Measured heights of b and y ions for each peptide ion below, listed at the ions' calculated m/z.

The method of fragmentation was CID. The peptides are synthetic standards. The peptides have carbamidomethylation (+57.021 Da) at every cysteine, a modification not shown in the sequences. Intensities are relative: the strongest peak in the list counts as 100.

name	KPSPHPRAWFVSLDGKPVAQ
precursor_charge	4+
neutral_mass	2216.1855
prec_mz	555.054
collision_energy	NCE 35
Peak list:
157.10	0.09 b3++
183.10	2.33 b5+++
218.11	2.44 y2+
226.15	0.84 b2+
274.15	0.15 b5++
291.17	0.10 b8+++
300.18	1.03 y6++
313.19	0.26 b3+
317.18	0.07 y3+
353.19	0.28 b9+++
357.69	4.64 y7++
402.22	1.45 b10+++
410.24	0.44 b4+
414.23	9.22 y4+
457.75	6.49 y9++
464.25	14.15 b12+++
507.28	1.54 y10++
525.29	0.83 y14+++
529.29	2.95 b9++
540.29	18.25 b14+++
542.33	4.88 y5+
559.29	0.06 b15+++
599.35	14.54 y6+
601.99	4.01 b16+++
602.82	12.12 b10++
634.34	0.81 b17+++
635.68	1.95 y17+++
664.69	2.58 y18+++
667.37	7.32 b18+++
673.86	3.20 y12++
691.05	100.00 b19+++
695.87	16.67 b12++
709.38	1.30 y13++
714.38	28.76 y7+
752.41	10.40 b13++
787.43	0.51 y14++
800.45	0.96 b7+
809.93	3.30 b14++
827.46	1.90 y8+
838.44	0.50 b15++
902.49	0.03 b16++
904.48	0.33 y16++
914.49	3.63 y9+
996.53	0.28 y18++
1013.56	0.07 y10+
1057.57	0.03 b9+
$$$$

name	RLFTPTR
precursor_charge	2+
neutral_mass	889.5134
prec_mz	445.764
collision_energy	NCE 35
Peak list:
175.12	78.76 y1+
270.19	10.55 b2+
276.17	6.10 y2+
308.18	2.26 b5++
311.17	3.43 y5++
358.71	8.01 b6++
373.22	33.35 y3+
417.26	84.42 b3+
474.27	37.08 y4+
518.31	88.57 b4+
615.36	5.77 b5+
621.34	63.28 y5+
716.41	100.00 b6+
734.42	79.44 y6+
$$$$

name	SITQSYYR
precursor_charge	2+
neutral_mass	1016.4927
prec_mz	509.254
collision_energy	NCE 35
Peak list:
175.12	2.81 y1+
201.12	22.84 b2+
302.17	9.05 b3+
338.18	9.55 y2+
358.67	0.55 y5++
409.20	81.74 y6++
430.23	4.31 b4+
465.74	1.93 y7++
517.26	2.14 b5+
588.28	34.20 y4+
680.33	2.87 b6+
716.34	20.95 y5+
817.38	100.00 y6+
843.39	2.41 b7+
930.47	0.04 y7+
$$$$

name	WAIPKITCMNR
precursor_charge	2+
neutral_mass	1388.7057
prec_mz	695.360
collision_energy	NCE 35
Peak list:
258.12	25.42 b2+
289.16	1.12 y2+
341.14	3.14 y5++
355.22	3.40 b6++
371.21	11.53 b3+
397.69	2.17 y6++
461.73	7.37 y7++
468.26	6.51 b4+
510.26	63.13 y8++
551.28	5.57 b9++
566.80	22.47 y9++
580.23	18.73 y4+
596.36	15.69 b5+
602.32	11.76 y10++
608.30	11.69 b10++
681.28	37.01 y5+
709.44	2.48 b6+
794.36	24.16 y6+
810.49	7.28 b7+
922.46	9.41 y7+
970.52	3.61 b8+
1019.51	100.00 y8+
1101.56	2.98 b9+
1132.60	2.44 y9+
1203.63	1.68 y10+
1215.60	7.52 b10+
$$$$

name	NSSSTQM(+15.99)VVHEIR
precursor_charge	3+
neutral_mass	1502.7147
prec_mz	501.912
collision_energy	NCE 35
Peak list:
175.12	0.70 y1+
202.08	9.55 b2+
209.13	0.59 y3++
277.66	0.69 y4++
288.20	2.86 y2+
289.11	1.37 b3+
327.19	0.75 y5++
376.72	1.33 y6++
417.25	2.26 y3+
450.24	4.41 y7++
477.19	1.01 b5+
514.27	4.73 y8++
544.25	0.26 b10++
554.30	1.76 y4+
564.80	12.83 y9++
605.25	0.30 b6+
608.31	41.36 y10++
608.77	41.36 b11++
651.83	100.00 y11++
653.37	6.49 y5+
695.34	6.22 y12++
752.29	0.72 b7+
752.44	0.72 y6+
851.36	0.16 b8+
$$$$

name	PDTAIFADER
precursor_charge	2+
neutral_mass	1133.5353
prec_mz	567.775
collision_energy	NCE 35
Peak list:
175.12	2.56 y1+
213.09	11.47 b2+
304.16	51.07 y2+
314.13	15.66 b3+
375.69	0.40 y6++
385.17	21.46 b4+
411.21	0.14 y7++
419.19	8.35 y3+
461.74	0.62 y8++
490.23	23.44 y4+
498.26	34.91 b5+
519.25	0.14 y9++
637.29	100.00 y5+
645.32	12.31 b6+
716.36	5.11 b7+
750.38	45.29 y6+
821.42	16.76 y7+
831.39	38.40 b8+
922.46	30.32 y8+
960.43	1.79 b9+
1037.49	6.41 y9+
$$$$

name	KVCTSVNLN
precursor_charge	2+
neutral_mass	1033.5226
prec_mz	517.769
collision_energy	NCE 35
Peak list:
228.17	11.16 b2+
245.13	0.39 b4++
246.14	11.22 y2+
338.18	0.21 b6++
360.19	18.65 y3+
388.20	14.97 b3+
395.20	4.86 b7++
451.74	42.80 b8++
459.26	6.70 y4+
489.25	9.67 b4+
546.29	6.26 y5+
576.28	7.47 b5+
647.34	13.45 y6+
675.35	42.19 b6+
789.39	36.50 b7+
807.37	6.11 y7+
902.48	100.00 b8+
906.43	1.92 y8+
$$$$

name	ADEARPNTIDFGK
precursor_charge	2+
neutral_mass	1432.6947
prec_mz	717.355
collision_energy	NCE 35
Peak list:
204.13	2.14 y2+
316.11	1.79 b3+
351.20	47.44 y3+
387.15	1.33 b4+
428.20	0.73 b8++
446.23	0.43 y8++
466.23	12.65 y4+
484.74	0.62 b9++
524.28	1.52 y9++
542.26	2.35 b10++
543.25	12.40 b5+
559.80	40.89 y10++
579.31	3.69 y5+
615.79	10.81 b11++
624.32	90.72 y11++
640.30	0.67 b6+
644.30	3.47 b12++
680.36	3.90 y6+
681.84	5.52 y12++
754.35	3.94 b7+
794.40	0.64 y7+
855.40	5.90 b8+
891.46	18.25 y8+
968.48	18.40 b9+
1047.56	1.55 y9+
1083.51	100.00 b10+
1118.60	1.46 y10+
1230.57	22.25 b11+
1247.64	0.28 y11+
1287.60	14.71 b12+
$$$$

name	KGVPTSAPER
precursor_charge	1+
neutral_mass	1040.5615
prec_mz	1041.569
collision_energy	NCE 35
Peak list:
401.21	8.42 y3+
472.25	4.75 y4+
483.29	4.38 b5+
559.28	8.02 y5+
570.32	6.12 b6+
641.36	67.09 b7+
738.41	2.78 b8+
757.38	24.28 y7+
856.45	11.25 y8+
867.46	100.00 b9+
913.47	30.62 y9+
$$$$